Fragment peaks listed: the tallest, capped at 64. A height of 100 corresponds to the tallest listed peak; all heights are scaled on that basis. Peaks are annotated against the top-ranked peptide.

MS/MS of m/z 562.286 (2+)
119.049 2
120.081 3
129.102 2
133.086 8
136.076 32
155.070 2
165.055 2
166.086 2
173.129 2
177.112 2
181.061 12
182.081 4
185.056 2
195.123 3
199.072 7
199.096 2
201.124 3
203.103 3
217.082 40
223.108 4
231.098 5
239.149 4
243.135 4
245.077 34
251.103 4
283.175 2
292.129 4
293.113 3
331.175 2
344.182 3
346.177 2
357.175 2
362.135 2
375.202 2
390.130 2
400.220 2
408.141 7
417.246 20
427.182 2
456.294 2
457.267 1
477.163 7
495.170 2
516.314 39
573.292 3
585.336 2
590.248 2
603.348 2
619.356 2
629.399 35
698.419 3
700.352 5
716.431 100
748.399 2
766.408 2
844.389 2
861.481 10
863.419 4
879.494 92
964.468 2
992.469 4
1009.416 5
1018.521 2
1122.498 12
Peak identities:
| m/z | ion |
|---|---|
| 417.246 | y3 +REL |
| 516.314 | y4 +V |
| 629.399 | y5 +L |
| 716.431 | y6 +S |
| 879.494 | y7 +Y |
| 245.077 | b2 +DE |
| 408.141 | b3 +Y |
| 495.170 | b4 +S |
| 863.419 | b7 +LVR |
| 992.469 | b8 +E |
| 243.135 | y2-H2O |
| 400.220 | y3-NH3 |
| 698.419 | y6-H2O |
| 861.481 | y7-H2O |
| 390.130 | b3-H2O |
| 477.163 | b4-H2O |
| 590.248 | b5-H2O |
| 217.082 | a2 |
| 964.468 | a8 |
| 173.129 | internal SL-CO |
| 201.124 | internal SL |
| 223.108 | internal YS-CO |
| 251.103 | internal YS |
| 293.113 | internal EY |
| 456.294 | internal SLVR |
| 136.076 | imm(Y) |
Top candidate: DEYSLVREL - 0.99
Modifications: none; Explained intensity: 78%; Bonds covered: 7 of 8; Taxon: Homo sapiens; Neutral mass: 1122.557 Da

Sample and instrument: Source species: Homo sapiens. Recorded for this sample: material: primary tumor tissue (large intestine); clinical group: colorectal adenocarcinoma; extract: HLA class I peptides (W6/32 immunoprecipitation). Data were acquired on peptides that had not been treated with a protease. Instrument of acquisition: Orbitrap Ascend.